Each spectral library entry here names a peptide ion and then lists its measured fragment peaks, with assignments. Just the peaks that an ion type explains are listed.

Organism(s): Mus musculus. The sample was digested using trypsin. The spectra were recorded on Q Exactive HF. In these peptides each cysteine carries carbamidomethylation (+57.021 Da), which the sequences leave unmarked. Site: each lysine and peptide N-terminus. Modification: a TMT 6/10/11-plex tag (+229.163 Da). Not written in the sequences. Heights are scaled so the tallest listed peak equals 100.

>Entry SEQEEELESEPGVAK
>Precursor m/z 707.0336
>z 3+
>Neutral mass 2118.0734
961.433 ... 100 "b6"
700.457 ... 92 "y5"
447.313 ... 74 "y2"
832.390 ... 62 "b5"
603.404 ... 48 "y4"
376.276 ... 48 "y1"
230.170 ... 47 "cleaved tag"
703.347 ... 44 "b4"
574.304 ... 35 "b3"
102.056 ... 35 "Imm-E"
155.082 ... 33 "PG internal"
933.439 ... 21 "a6"
546.382 ... 20 "y3"
446.245 ... 19 "b2"
1074.516 ... 15 "b7"
350.732 ... 15 "y5++"
804.394 ... 12 "a5"
199.072 ... 12 "ES-H2O internal"
241.082 ... 12 "EE-H2O internal"
254.150 ... 12 "PGV internal"
259.093 ... 12 "EE internal"
675.350 ... 11 "a4"
1203.562 ... 10 "b8"
317.202 ... 9 "b1"
243.134 ... 6 "EL internal"
215.140 ... 6 "EL-CO internal"
943.419 ... 6 "b6-H2O"
546.307 ... 6 "a3"
1272.579 ... 5 "b9-H2O"
217.082 ... 5 "ES internal"
1046.519 ... 5 "a7"
Match probability: 99%